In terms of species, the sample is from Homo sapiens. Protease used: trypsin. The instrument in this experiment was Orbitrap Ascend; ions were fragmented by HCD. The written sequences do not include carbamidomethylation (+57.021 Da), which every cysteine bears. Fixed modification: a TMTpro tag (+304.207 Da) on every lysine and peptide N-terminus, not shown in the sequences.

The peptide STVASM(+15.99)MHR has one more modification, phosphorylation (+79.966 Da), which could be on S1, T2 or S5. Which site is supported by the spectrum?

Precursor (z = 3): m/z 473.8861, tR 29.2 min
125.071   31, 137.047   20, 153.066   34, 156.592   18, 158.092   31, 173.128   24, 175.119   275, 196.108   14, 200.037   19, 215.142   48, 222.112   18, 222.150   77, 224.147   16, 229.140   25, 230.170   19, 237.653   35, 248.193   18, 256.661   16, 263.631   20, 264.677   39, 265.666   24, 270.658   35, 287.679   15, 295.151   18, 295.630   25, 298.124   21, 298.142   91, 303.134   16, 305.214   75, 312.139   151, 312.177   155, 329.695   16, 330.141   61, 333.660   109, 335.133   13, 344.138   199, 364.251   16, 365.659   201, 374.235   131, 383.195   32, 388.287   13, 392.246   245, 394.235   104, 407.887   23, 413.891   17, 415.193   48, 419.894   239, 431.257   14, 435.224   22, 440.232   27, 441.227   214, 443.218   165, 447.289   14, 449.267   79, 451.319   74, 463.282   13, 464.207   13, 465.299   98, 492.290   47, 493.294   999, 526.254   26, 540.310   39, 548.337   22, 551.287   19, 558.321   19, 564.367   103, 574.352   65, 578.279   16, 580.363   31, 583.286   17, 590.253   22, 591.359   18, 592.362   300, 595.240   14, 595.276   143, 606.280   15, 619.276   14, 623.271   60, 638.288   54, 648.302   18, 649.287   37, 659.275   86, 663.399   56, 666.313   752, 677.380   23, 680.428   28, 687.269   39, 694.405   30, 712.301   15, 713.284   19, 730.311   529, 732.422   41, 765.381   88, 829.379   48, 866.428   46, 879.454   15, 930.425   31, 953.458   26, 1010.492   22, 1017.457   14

ion(s): b2 at 493.294, b3 at 592.362 and b4 at 663.399 | fits: S5 | does not fit: T2. Fits S5, not S1: b1 at 392.246, b2 at 493.294 and b3 at 592.362. The peptide is STVAS(+79.97)M(+15.99)MHR, with the modification on S5.

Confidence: near certain, 99%
Peak annotations:
* 493.294 = b2
* 730.311 = y6-H3PO4
* 592.362 = b3
* 175.119 = y1
* 392.246 = b1
* 441.227 = precursor-H3PO4(3+)
* 365.659 = y6-H3PO4(2+)
* 443.218 = y3
* 312.177 = y2
* 564.367 = a3
* 465.299 = a2
* 659.275 = y5-H3PO4
* 305.214 = whole tag
* 574.352 = b3-H2O
* 330.141 = y5-H3PO4(2+)
* 623.271 = b8(2+)
* 663.399 = b4
* 415.193 = y7-H3PO4(2+)
* 829.379 = y7-H3PO4
* 732.422 = b5-H3PO4
* 930.425 = y8-H3PO4
* 158.092 = y1-NH3
* 526.254 = y4-CH4SO
* 295.630 = y4(2+)
* 1010.492 = b7-H3PO4
* 590.253 = y4
* 263.631 = y4-CH4SO(2+)
* 295.151 = y2-NH3
* 222.112 = y3(2+)
* 156.592 = y2(2+)
* 364.251 = a1
* 879.454 = b6-H3PO4